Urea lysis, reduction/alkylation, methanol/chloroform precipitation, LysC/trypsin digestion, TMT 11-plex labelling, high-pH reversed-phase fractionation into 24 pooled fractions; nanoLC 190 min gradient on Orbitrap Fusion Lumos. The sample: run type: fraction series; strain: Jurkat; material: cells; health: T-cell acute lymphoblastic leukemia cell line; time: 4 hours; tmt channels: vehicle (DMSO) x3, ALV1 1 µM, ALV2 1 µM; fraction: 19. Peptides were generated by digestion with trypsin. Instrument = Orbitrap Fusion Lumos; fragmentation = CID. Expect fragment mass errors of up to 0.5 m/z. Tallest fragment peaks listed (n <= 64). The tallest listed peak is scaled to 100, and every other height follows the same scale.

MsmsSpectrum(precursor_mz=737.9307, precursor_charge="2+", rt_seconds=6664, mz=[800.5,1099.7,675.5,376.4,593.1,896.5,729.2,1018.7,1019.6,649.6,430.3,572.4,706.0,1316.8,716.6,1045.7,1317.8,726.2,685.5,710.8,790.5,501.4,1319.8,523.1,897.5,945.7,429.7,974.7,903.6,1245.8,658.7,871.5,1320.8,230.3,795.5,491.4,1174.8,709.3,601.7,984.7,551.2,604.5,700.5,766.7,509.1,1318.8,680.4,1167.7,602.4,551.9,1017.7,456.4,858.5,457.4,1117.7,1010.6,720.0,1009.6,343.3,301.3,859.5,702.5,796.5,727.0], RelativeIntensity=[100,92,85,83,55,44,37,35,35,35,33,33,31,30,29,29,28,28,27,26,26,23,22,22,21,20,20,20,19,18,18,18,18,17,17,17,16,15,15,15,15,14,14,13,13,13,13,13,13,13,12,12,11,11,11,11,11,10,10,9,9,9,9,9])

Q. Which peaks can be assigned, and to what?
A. 376.4 [y1 +K(+229.16)], 491.4 [y2 +D], 604.5 [y3 +L], 675.5 [y4 +A], 790.5 [y5 +D], 903.6 [y6 +L], 974.7 [y7 +A], 1045.7 [y8 +A], 1174.8 [y9 +E], 301.3 [b1 +(+229.16)-A], 430.3 [b2 +E], 501.4 [b3 +A], 572.4 [b4 +A], 685.5 [b5 +L], 800.5 [b6 +D], 871.5 [b7 +A], 984.7 [b8 +L], 1099.7 [b9 +D], 729.2 [parent-H2O++]

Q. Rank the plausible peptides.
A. {"(+229.16)-AEAALDALDK(+229.16)": "99%"}